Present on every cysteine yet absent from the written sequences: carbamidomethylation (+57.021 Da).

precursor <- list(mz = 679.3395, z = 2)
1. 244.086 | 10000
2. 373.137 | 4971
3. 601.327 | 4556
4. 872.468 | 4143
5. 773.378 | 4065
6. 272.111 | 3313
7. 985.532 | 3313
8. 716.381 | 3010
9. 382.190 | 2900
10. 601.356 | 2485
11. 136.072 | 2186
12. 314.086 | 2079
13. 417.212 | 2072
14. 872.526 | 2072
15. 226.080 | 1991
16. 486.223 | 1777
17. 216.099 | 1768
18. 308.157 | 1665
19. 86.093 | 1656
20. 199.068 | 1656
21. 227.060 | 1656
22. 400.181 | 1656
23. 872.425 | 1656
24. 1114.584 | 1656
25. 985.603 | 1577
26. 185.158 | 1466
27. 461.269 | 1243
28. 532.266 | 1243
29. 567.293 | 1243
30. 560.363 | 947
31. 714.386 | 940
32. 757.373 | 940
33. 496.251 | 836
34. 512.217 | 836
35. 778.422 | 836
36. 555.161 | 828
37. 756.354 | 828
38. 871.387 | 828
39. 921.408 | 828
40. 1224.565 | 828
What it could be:
  NEEIVGDAIQNR [99%]
Mods: none
Precursor mass error: +0.8 ppm
Matched intensity: 35%
Bond coverage: 6 of 11
Species: Bacillus subtilis
Stretches of unproven order: N1-E2, D7-I9, Q10-R12
Assigned peaks: 216.099 -> a2; 226.080 -> b2-H2O; 373.137 -> b3; 417.212 -> y3; 486.223 -> b4; 716.381 -> y6; 756.354 -> y7-NH3; 773.378 -> y7; 872.468 -> y8; 985.532 -> y9; 1114.584 -> y10

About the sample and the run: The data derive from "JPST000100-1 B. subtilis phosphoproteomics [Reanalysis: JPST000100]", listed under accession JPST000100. In terms of species, the sample is from Bacillus subtilis. Recorded for this sample: extract: phosphopeptide enrichment. Proteolysis was carried out with trypsin. Instrument for these spectra: TripleTOF 5600.